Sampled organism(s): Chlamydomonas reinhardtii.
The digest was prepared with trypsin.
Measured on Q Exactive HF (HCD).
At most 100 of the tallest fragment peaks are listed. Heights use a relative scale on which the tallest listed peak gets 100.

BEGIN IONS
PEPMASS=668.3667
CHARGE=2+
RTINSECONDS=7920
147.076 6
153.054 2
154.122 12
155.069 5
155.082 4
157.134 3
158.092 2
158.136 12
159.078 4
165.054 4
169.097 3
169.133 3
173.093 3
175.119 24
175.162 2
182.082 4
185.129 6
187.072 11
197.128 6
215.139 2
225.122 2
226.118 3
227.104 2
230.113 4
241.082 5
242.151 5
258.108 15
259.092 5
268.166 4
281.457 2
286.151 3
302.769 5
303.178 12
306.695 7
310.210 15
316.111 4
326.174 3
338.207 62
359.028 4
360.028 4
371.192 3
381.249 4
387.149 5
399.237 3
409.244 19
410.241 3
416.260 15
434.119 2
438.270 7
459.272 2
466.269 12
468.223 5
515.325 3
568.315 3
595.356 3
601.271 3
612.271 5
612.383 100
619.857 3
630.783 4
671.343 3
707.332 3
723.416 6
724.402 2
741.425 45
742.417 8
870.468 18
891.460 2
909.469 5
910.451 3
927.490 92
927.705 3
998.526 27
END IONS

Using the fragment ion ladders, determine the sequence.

Precursor m/z 668.3667, charge 2+, neutral mass 1334.719 Da.

y series, reading in from the C-terminus, initial value water plus a proton (19.018):
y1 175.119: +156.101 = R
y2 303.178: +128.059 = Q
y3 416.260: +113.082 = L/I
y4 515.325: +99.065 = V
y5 612.383: +97.058 = P
y6 741.425: +129.042 = E
y7 870.468: +129.043 = E
y8 927.490: +57.022 = G
y9 998.526: +71.036 = A
Subtracting the last y ion from MH+: 337.20 = residues left unassigned

b ladder from the N-terminus, baseline proton = 1.007:
b ion 225.122: +224.115 = residues left unassigned
b ion 338.207: +113.085 = L/I
b ion 409.244: +71.037 = A
b ion 466.269: +57.025 = G

The steps fix [224.115]LAGEEPVLQR, where a mass stands for residues that they leave open. Leu and Ile weigh the same, so both are written L.

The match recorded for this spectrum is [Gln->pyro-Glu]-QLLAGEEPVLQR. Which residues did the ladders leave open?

224.115 = [Gln->pyro-Glu]-QL (calculated 224.116)
Whole peptide: calculated 1334.719 Da, measured 1334.719.

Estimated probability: 99%
Interpreted peaks:
- y5, 612.383
- y8, 927.490
- b3, 338.207
- y6, 741.425
- y9, 998.526
- y1, 175.119
- b4, 409.244
- y7, 870.468
- y3, 416.260
- a3, 310.210
- AGE internal, 258.108
- b5, 466.269
- y2, 303.178
- GE internal, 187.072
- a5, 438.270
- y6-H2O, 723.416
- a2, 197.128
- LA internal, 185.129
- EE internal, 259.092
- EE-H2O internal, 241.082
- AGEE internal, 387.149
- LQ internal, 242.151
- a4, 381.249
- GE-CO internal, 159.078
- GEE internal, 316.111
- y5-NH3, 595.356
- y4, 515.325
- y3-NH3, 399.237
- y2-NH3, 286.151
- LA-CO internal, 157.134
- LAGE internal, 371.192
- y1-NH3, 158.092
- y6-NH3, 724.402
- EP internal, 227.104
- b2, 225.122